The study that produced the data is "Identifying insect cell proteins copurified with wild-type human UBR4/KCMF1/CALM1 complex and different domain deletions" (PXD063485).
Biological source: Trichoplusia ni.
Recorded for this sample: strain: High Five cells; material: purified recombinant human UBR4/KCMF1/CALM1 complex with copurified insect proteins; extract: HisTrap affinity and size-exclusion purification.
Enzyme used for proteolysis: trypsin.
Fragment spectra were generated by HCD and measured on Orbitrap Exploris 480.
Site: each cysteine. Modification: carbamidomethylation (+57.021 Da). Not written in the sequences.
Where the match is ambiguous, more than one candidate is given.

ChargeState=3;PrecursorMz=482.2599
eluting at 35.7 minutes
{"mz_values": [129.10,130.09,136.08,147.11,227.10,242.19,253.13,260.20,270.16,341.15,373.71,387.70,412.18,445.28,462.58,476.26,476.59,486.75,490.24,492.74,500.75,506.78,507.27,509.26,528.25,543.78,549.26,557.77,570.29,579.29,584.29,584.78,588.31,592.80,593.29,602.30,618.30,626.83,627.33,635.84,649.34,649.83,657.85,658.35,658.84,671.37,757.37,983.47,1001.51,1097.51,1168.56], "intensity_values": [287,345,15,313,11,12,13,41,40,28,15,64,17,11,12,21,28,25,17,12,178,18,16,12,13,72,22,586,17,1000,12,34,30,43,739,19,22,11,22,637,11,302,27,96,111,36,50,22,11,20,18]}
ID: (ac)-ARYGQRPENALK [99%]
PTMs: acetylation on the N-terminus; Elemental formula: C62H101N21O19; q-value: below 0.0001; Protein match: Eukaryotic translation initiation factor 3 subunit A (LOC113502878, A0A7E5WI27); Position in protein: 2-13; Taxon: Trichoplusia ni; Residues whose order the peaks leave open: A1-R2, P7-E8
Fragment ions:
mz,ion
129.10,y1-18
130.09,y1-17
136.08,imm(Y)
147.11,y1
227.10,int PE
242.19,y2-18
253.13,b2-17
260.20,y2
270.16,b2
341.15,int PEN
387.70,b6^2
412.18,int PENA
445.28,y4
476.26,p-18^3
476.59,p-17^3
490.24,b4
500.75,b8^2
506.78,y9^2
549.26,b9-17^2
557.77,b9^2
584.29,b10-18^2
584.78,b10-17^2
588.31,y10^2
593.29,b10^2
618.30,b5
649.83,b11^2
657.85,y11-17^2
671.37,y6
757.37,b6-17
983.47,b8-17
1097.51,b9-17
1168.56,b10-17